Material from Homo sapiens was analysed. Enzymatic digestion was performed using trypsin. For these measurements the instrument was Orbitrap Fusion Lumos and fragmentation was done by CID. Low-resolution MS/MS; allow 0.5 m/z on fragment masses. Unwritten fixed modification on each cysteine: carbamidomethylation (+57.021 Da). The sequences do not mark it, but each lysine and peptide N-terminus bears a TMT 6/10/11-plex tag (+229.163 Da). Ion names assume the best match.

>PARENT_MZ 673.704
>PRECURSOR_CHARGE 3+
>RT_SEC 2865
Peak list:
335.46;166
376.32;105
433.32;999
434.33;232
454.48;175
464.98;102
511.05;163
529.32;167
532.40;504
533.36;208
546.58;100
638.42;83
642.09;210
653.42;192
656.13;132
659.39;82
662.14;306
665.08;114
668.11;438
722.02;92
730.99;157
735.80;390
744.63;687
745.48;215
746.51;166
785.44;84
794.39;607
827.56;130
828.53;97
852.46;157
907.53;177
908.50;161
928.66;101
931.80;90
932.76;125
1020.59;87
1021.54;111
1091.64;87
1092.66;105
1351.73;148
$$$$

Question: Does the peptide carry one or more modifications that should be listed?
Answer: No.

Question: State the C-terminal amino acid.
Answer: K, lysine.

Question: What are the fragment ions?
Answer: y1 376.32; y2 433.32; y3 532.40; y4++ 335.46; y6 827.56; y7 928.66; y7++ 464.98; y10++ 638.42; b3 529.32; b6 907.53; b6++ 454.48; b7 1020.59; b7++ 511.05; b8 1091.64; b8++ 546.58; b12++ 744.63; b13++ 794.39; precursor-H2O+++ 668.11; y2 13C 434.33; y3 13C 533.36

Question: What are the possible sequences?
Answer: SPDSQYLATGTHVGK (99%)

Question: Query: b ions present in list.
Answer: b3, b6, b7, b8, b12 and b13.